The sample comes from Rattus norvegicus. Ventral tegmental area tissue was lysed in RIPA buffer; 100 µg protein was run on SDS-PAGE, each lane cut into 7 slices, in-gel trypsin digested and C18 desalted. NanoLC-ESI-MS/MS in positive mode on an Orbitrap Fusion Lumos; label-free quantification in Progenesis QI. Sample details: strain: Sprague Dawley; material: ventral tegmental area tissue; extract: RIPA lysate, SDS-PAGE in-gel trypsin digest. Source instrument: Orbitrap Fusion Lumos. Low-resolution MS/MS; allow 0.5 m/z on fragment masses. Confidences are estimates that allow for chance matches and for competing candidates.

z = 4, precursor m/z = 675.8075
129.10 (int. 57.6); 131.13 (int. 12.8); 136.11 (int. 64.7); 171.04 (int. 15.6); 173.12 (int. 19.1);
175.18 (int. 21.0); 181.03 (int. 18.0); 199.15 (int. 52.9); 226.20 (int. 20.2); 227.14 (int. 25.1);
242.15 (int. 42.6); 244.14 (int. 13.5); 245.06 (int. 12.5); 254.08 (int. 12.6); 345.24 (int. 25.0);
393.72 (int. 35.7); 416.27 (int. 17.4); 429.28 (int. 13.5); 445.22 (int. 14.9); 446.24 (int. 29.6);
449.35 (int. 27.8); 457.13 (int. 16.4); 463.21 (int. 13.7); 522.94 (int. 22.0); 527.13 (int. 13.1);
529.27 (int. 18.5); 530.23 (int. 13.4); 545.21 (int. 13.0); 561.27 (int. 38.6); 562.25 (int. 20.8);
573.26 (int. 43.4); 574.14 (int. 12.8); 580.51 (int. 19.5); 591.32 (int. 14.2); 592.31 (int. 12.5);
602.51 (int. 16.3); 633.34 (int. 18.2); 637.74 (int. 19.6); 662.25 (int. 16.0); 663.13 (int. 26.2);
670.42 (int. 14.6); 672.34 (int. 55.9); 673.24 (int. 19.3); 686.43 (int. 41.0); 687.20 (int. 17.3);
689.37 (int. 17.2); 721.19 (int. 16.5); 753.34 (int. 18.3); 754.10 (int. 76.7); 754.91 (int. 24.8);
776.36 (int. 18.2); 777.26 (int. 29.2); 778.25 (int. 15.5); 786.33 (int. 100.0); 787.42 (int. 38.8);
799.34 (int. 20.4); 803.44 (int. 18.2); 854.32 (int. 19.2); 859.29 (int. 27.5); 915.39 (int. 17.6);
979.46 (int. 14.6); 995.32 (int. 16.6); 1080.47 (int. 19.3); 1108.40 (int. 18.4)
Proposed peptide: LLKEGEEPTVYS[Phospho]DDEEPKDEAAR
Certainty: firm
Not ruled out: nothing close
Modified residues: phosphorylation on S12
Share of listed intensity explained: 45%
Bonds covered: 13 of 22
Species: Rattus norvegicus
Observed mass: 2699.201 Da
Order taken from the database: K3-G5, P8-Y11, E20-A22
Annotation: 175.18: y1 +R, 446.24: y4 +EAA, 561.27: y5 +D, 689.37: y6 +K, 345.24: y6(2+), 786.33: y7 +P, 393.72: y7(2+), 915.39: y8 +E, 522.94: y9(2+) +E, 637.74: y11(2+) +DD, 721.19: y12(2+) +S[Phospho], 1080.47: y18(2+), 227.14: b2 +LL, 670.42: b6, 799.34: b7 +E, 754.10: y13-H3PO4(2+), 979.46: b9-H2O, 199.15: a2, 672.34: y12-H3PO4(2+) or y6-NH3, 136.11: imm. Y, 787.42: y7 13C